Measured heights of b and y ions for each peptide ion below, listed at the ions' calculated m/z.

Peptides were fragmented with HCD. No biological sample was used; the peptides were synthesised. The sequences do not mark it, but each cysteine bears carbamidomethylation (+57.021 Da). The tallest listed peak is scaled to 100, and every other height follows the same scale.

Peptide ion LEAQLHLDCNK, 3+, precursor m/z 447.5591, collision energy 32
549.77 = 100.0 = y9^2 | 786.36 = 67.9 = y6 | 147.11 = 50.9 = y1
614.29 = 49.4 = y10^2 | 649.30 = 46.9 = y5 | 899.44 = 42.7 = y7
393.68 = 36.8 = y6^2 | 243.13 = 36.6 = b2 | 450.22 = 36.4 = y7^2
536.21 = 36.3 = y4 | 421.19 = 27.6 = y3 | 261.16 = 13.4 = y2
514.25 = 10.0 = y8^2 | 442.23 = 7.9 = b4

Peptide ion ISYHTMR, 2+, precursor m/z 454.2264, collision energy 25
397.68 = 100.0 = y6^2 | 794.36 = 78.8 = y6 | 354.17 = 62.1 = y5^2
707.33 = 53.0 = y5 | 544.27 = 48.4 = y4 | 272.64 = 37.5 = y4^2
407.21 = 32.4 = y3 | 201.12 = 19.8 = b2 | 175.12 = 12.5 = y1
306.16 = 5.9 = y2 | 501.25 = 3.1 = b4 | 733.33 = 2.7 = b6

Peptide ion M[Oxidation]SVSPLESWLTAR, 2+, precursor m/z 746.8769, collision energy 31
1072.58 = 100.0 = y9 | 1159.61 = 89.1 = y10 | 235.07 = 45.3 = b2
334.14 = 40.1 = b3 | 733.40 = 21.1 = y6 | 862.44 = 19.1 = y7
1258.68 = 18.0 = y11 | 536.79 = 13.3 = y9^2 | 421.18 = 11.8 = b4
975.53 = 9.5 = y8 | 347.20 = 7.6 = y3 | 175.12 = 7.4 = y1
1345.71 = 6.6 = y12 | 460.29 = 6.4 = y4 | 646.37 = 6.3 = y5
673.36 = 3.9 = y12^2 | 580.31 = 3.5 = y10^2 | 246.16 = 2.6 = y2
631.31 = 0.6 = b6

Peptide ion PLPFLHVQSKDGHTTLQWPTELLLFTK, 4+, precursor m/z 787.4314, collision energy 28
979.53 = 100.0 = y25^3 | 211.14 = 90.0 = b2 | 1061.62 = 76.9 = y9
531.32 = 60.5 = y9^2 | 950.51 = 40.8 = b17^2 | 1043.55 = 18.8 = b18^2
964.57 = 17.9 = y8 | 1247.70 = 17.2 = y10 | 624.36 = 16.9 = y10^2
634.01 = 16.1 = b17^3 | 863.52 = 12.3 = y7 | 395.23 = 11.4 = y3
696.03 = 11.0 = b18^3 | 508.31 = 9.7 = y4 | 886.48 = 9.5 = b16^2
621.40 = 8.8 = y5 | 779.41 = 8.8 = b14^2 | 734.48 = 8.7 = y6
248.16 = 8.5 = y2 | 1375.76 = 6.6 = y11 | 781.75 = 4.8 = y20^3
147.11 = 4.5 = y1 | 705.41 = 4.3 = b6 | 728.38 = 4.3 = b19^3
943.01 = 4.2 = y16^2 | 1376.74 = 3.9 = b24^2 | 1172.12 = 3.7 = y20^2
308.20 = 3.2 = b3 | 1221.66 = 3.2 = y21^2 | 568.35 = 3.0 = b5
898.15 = 3.0 = y23^3 | 660.36 = 2.7 = b12^2 | 947.18 = 2.6 = y24^3
591.32 = 2.4 = b16^3 | 353.21 = 1.7 = b6^2 | 455.27 = 1.6 = b4

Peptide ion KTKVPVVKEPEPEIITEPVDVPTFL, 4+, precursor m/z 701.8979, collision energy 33
787.96 = 100.0 = b14^2 | 731.42 = 90.8 = b13^2 | 477.27 = 85.6 = y4
279.17 = 78.5 = y2 | 959.55 = 47.7 = b17^2 | 457.31 = 38.8 = b4
844.50 = 32.8 = b15^2 | 132.10 = 29.7 = y1 | 618.37 = 26.0 = b11^2
525.64 = 21.9 = b14^3 | 487.95 = 17.1 = b13^3 | 1115.12 = 16.3 = b20^2
895.03 = 14.1 = b16^2 | 752.50 = 14.0 = b7 | 887.49 = 13.7 = y8
230.15 = 8.4 = b2 | 358.24 = 7.0 = b3 | 597.02 = 6.7 = b16^3
505.32 = 6.6 = b9^2 | 653.43 = 6.6 = b6 | 1164.66 = 6.4 = b21^2
1009.64 = 5.7 = b9 | 444.93 = 5.0 = b12^3 | 576.34 = 4.1 = y5
563.34 = 3.7 = b15^3 | 1235.74 = 3.3 = b11 | 380.22 = 3.2 = y3
666.90 = 3.0 = b12^2 | 640.03 = 3.0 = b17^3 | 327.22 = 2.9 = b6^2
672.39 = 2.6 = b18^3 | 1057.61 = 2.0 = b19^2 | 880.60 = 1.9 = b8
743.75 = 1.7 = b20^3 | 553.85 = 1.6 = b10^2 | 376.76 = 1.5 = b7^2

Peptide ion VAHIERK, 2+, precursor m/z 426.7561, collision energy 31
341.70 = 100.0 = y5^2 | 545.34 = 48.1 = y4 | 377.22 = 41.7 = y6^2
682.40 = 22.9 = y5 | 308.17 = 19.8 = b3 | 432.26 = 18.8 = y3
147.11 = 17.6 = y1 | 171.11 = 9.0 = b2 | 303.21 = 9.0 = y2
753.44 = 6.0 = y6 | 421.26 = 2.5 = b4

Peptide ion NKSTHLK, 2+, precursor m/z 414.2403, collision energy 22
585.34 = 100.0 = y5 | 147.11 = 27.9 = y1 | 681.37 = 25.2 = b6
260.20 = 20.2 = y2 | 357.22 = 17.3 = y6^2 | 568.28 = 16.2 = b5
243.15 = 14.1 = b2 | 498.30 = 12.4 = y4 | 341.19 = 6.9 = b6^2
284.65 = 5.7 = b5^2 | 713.43 = 5.7 = y6 | 330.18 = 1.9 = b3

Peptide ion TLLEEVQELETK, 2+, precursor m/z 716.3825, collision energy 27
215.14 = 100.0 = b2 | 1217.63 = 58.3 = y10 | 1104.54 = 57.2 = y9
975.50 = 43.1 = y8 | 747.39 = 28.5 = y6 | 846.46 = 27.8 = y7
328.22 = 21.0 = b3 | 609.32 = 18.4 = y10^2 | 248.16 = 14.7 = y2
619.33 = 14.4 = y5 | 377.20 = 13.3 = y3 | 490.29 = 11.5 = y4
457.27 = 10.1 = b4 | 586.31 = 7.8 = b5 | 685.38 = 4.9 = b6
147.11 = 4.0 = y1 | 942.48 = 3.3 = b8 | 665.86 = 2.0 = y11^2
813.44 = 2.0 = b7 | 552.77 = 1.7 = y9^2 | 1055.56 = 1.4 = b9
488.25 = 0.8 = y8^2 | 1184.60 = 0.7 = b10 | 1330.71 = 0.6 = y11
374.20 = 0.4 = y6^2 | 423.73 = 0.4 = y7^2 | 1285.65 = 0.3 = b11

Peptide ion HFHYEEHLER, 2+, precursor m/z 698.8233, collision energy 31
1112.51 = 100.0 = y8 | 285.13 = 78.8 = b2 | 975.45 = 68.4 = y7
556.76 = 42.8 = y8^2 | 175.12 = 24.1 = y1 | 812.39 = 22.0 = y6
630.29 = 20.0 = y9^2 | 1259.58 = 19.2 = y9 | 554.30 = 13.0 = y4
683.35 = 10.2 = y5 | 843.34 = 6.0 = b6 | 422.19 = 3.6 = b3
417.25 = 3.0 = y3

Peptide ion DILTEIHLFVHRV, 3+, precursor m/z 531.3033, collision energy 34
682.40 = 100.0 = y11^2 | 625.85 = 60.6 = y10^2 | 229.12 = 38.1 = b2
454.27 = 30.0 = y7^2 | 657.38 = 28.2 = y5 | 770.47 = 20.3 = y6
510.81 = 17.3 = y8^2 | 907.53 = 14.7 = y7 | 575.33 = 14.6 = y9^2
411.25 = 12.0 = y3 | 510.31 = 10.9 = y4 | 274.19 = 6.0 = y2
342.20 = 3.3 = b3 | 1020.61 = 2.5 = y8 | 1149.65 = 1.3 = y9
118.09 = 1.0 = y1 | 385.74 = 0.9 = y6^2 | 443.25 = 0.9 = b4
206.13 = 0.5 = y3^2 | 329.20 = 0.4 = y5^2 | 255.66 = 0.4 = y4^2
738.94 = 0.4 = y12^2

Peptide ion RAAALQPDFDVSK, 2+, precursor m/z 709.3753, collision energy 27
611.36 = 100.0 = b6 | 1085.54 = 99.3 = b10 | 234.14 = 72.0 = y2
1184.61 = 62.0 = b11 | 823.44 = 60.0 = b8 | 333.21 = 40.7 = y3
595.31 = 40.3 = y5 | 807.39 = 39.0 = y7 | 1271.64 = 26.5 = b12
147.11 = 19.4 = y1 | 483.30 = 14.3 = b5 | 970.51 = 11.6 = b9
543.27 = 8.6 = b10^2 | 448.24 = 4.4 = y4 | 636.32 = 4.4 = b12^2
370.22 = 4.0 = b4 | 592.81 = 2.7 = b11^2